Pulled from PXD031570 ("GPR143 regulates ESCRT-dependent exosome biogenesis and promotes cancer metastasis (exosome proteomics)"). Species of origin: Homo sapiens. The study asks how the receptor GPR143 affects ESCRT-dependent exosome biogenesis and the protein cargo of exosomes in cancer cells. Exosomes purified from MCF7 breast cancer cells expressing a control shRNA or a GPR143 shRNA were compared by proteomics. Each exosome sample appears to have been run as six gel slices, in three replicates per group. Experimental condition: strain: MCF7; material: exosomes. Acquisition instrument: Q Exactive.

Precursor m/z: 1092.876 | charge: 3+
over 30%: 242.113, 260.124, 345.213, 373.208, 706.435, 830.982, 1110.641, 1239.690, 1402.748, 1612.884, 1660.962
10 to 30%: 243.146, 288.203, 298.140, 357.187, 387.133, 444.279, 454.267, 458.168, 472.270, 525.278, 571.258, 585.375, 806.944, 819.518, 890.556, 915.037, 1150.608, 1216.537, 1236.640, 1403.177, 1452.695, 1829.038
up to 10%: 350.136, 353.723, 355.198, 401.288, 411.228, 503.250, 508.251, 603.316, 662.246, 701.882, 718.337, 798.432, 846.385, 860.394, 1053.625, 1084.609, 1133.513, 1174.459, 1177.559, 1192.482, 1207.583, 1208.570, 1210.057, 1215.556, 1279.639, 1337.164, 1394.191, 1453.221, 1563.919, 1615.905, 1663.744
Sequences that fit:
* TTGIVMDSGDGVT(+79.97)HIVPIYEGYALPHAILR picked at isotope +1	strong, 85%
* TTGIVMDS(+79.97)GDGVTHIVPIYEGYALPHAILR picked at isotope +1	very weak, 15%
Modified residues: phosphorylation on T13 | Molecular formula: C144H228N37O46PS | Precursor neutral mass: 3275.606 Da (M+1 peak)
Fragment ions (top candidate): 242.113 is b3-H2O, 260.124 is b3, 288.203 is y2, 345.213 is y6-NH3(2+), 350.136 is YEG internal, 353.723 is y6(2+), 355.198 is b4-H2O, 373.208 is b4, 401.288 is y3, 444.279 is a5, 454.267 is b5-H2O, 472.270 is b5, 503.250 is PIYE internal, 603.316 is b6, 701.882 is y12(2+), 706.435 is y6, 718.337 is b7, 798.432 is y14-NH3(2+), 806.944 is y14(2+), 819.518 is y7, 890.556 is y8, 1053.625 is y9, 1110.641 is y10, 1133.513 is b12, 1216.537 is b13-H3PO4, 1239.690 is y11, 1279.639 is y23(2+), 1337.164 is y24(2+), 1402.748 is y12, 1612.884 is y14, 1663.744 is b16